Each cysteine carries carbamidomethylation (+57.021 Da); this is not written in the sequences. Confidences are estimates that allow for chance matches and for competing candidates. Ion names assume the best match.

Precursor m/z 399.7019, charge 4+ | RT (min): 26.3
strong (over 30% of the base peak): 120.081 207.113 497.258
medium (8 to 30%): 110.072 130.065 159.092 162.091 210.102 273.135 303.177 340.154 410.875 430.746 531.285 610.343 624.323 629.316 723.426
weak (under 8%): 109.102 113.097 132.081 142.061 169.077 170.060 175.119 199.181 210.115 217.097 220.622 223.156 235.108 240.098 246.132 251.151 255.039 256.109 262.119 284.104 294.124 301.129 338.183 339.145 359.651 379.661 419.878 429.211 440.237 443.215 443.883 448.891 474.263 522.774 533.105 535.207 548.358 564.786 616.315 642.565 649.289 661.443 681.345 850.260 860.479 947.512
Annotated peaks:
y(1)+: 175.119
y(2)+: 303.177
y(3)+: 440.237
y(3)++: 220.622
y(4)+: 497.258
y(5)+: 610.343
y(6)+: 723.426
y(7)+: 860.479
y(7)++: 430.746
y(8)+: 947.512
y(8)++: 474.263
y(9)++: 531.285
y(10)++: 624.323
y(11)++: 681.345
b(2)+: 235.108
y(9)-NH3++: 522.774
b(2)-H2O+: 217.097
a(2)+: 207.113
internal HL-CO: 223.156
internal HL: 251.151
internal FN: 262.119
internal NW-CO: 273.135
internal NW: 301.129
internal SHL: 338.183
H immonium: 110.072
F immonium: 120.081
W immonium: 159.092
Peptide call: SFNWNSHLIGHQR
How sure: 99%
Calculated mass: 1594.7753 Da
Mass error: +2.0 ppm
Cleavages seen: 11 of 12
Protein match: Zinc finger protein 606 (ZNF606, Q8WXB4)
Protein positions: 492-504
Protein's organism: Homo sapiens

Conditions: The sample analysed here came from Homo sapiens. Recorded for this sample: strain: U2OS; material: cells; method: Q Exactive HF; fraction: F6. For digestion, trypsin was used. The fragments were produced by HCD.